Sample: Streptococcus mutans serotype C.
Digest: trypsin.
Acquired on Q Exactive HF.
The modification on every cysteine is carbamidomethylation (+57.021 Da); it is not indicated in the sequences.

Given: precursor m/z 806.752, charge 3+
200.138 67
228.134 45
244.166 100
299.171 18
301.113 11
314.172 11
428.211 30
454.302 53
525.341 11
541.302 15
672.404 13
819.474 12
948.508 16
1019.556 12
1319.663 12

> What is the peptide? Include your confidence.
NIAEILNMTVNDAAEFFAPIPK
Certainty: 0.99
Could also be: none close

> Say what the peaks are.
244.166 (y2) | 454.302 (y4) | 525.341 (y5) | 672.404 (y6) | 819.474 (y7) | 948.508 (y8) | 1019.556 (y9) | 1319.663 (y12) | 228.134 (b2) | 299.171 (b3) | 428.211 (b4) | 541.302 (b5) | 200.138 (a2) | 301.113 (internal-NDA) | 314.172 (internal-IAE)

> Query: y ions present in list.
y2, y4, y5, y6, y7, y8, y9 and y12.

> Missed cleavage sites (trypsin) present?
No, none.